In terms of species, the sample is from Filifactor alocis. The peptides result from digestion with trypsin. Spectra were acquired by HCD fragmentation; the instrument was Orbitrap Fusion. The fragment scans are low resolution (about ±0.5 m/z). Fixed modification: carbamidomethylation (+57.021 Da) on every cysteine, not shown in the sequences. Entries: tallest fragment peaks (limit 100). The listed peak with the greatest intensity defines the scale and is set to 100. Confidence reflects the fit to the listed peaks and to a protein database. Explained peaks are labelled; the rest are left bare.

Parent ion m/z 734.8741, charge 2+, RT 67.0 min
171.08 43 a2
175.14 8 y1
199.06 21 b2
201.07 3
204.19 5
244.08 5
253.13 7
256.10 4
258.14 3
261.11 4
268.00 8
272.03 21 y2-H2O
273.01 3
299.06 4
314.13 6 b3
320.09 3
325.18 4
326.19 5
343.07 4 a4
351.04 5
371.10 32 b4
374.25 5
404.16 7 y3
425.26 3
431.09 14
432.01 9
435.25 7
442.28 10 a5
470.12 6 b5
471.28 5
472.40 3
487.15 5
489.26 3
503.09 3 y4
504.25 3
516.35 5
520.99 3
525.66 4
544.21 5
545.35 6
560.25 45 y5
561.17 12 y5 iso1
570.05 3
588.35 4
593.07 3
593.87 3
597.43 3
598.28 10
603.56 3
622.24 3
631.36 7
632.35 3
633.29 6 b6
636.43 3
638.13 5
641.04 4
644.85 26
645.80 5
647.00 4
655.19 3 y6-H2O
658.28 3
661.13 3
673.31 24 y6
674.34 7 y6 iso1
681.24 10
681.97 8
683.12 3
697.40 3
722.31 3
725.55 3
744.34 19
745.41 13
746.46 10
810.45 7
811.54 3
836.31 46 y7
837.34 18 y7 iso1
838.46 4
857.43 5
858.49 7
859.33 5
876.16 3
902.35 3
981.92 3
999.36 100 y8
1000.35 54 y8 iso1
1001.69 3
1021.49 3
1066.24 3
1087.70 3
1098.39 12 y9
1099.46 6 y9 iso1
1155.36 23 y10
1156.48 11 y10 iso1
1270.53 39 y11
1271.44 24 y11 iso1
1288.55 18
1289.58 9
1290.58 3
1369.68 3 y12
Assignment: VVDGVYYIGVNDR
Estimated probability: 99%
Modified residues: none | Formula: C66H101N17O21 | Theoretical neutral mass: 1467.7358 Da | Precursor mass error: -1.5 ppm | Explained intensity: 60% | Bond coverage: 11 of 12 | Precursor neutral mass: 1467.734 Da | Residues whose order the peaks leave open: N11-D12